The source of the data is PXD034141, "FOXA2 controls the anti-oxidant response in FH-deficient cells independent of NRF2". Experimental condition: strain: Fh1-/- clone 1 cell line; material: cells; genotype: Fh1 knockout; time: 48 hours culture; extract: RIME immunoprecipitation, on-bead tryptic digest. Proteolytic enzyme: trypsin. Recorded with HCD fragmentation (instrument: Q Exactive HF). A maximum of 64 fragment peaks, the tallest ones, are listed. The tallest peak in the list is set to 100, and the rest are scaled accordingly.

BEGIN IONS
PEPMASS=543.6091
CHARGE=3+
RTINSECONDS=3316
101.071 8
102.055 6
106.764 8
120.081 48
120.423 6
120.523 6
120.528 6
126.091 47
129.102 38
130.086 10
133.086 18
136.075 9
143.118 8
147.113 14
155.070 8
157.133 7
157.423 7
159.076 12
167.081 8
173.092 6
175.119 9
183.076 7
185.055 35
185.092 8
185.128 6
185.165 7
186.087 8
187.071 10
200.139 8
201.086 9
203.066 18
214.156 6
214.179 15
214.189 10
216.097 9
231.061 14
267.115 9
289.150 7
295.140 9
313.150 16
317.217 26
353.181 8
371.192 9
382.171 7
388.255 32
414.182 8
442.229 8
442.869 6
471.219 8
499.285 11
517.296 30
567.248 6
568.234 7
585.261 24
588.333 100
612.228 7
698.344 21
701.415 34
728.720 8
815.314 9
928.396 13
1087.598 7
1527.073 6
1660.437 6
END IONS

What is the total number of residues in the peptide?
It has 15 residues.

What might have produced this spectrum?
DDPSQSANLLAEAK[+42.0106]K (90%)

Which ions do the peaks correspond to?
immonium Q 101.071, immonium E 102.055, immonium K(ac)-NH3 126.091, y1-H2O 129.102, y1-NH3 130.086, immonium K(ac) 143.118, y1 147.113, a2 203.066, b2 231.061, PSQ-H2O internal 295.140, PSQ internal 313.150, y2 317.217, EAK[+42.0106]-H2O internal 353.181, EAK[+42.0106] internal 371.192, y3 388.255, AEAK[+42.0106] internal 442.229, PSQSA internal 471.219, y4-H2O 499.285, y4 517.296, PSQSAN internal 585.261, y5 588.333, b6-H2O 612.228, y6 701.415, b8 815.314, b9 928.396

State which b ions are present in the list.
b2, b8 and b9.

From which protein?
Immunoglobulin G-binding protein A (spa, P38507, Staphylococcus aureus), residues 189 to 203.

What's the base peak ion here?
Peak m/z 588.333 -> y5: the last 5 residues (AEAKK), charge 1+.

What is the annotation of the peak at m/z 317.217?
What appears at m/z 317.217 is y2, namely the last 2 residues (KK), charge 1+.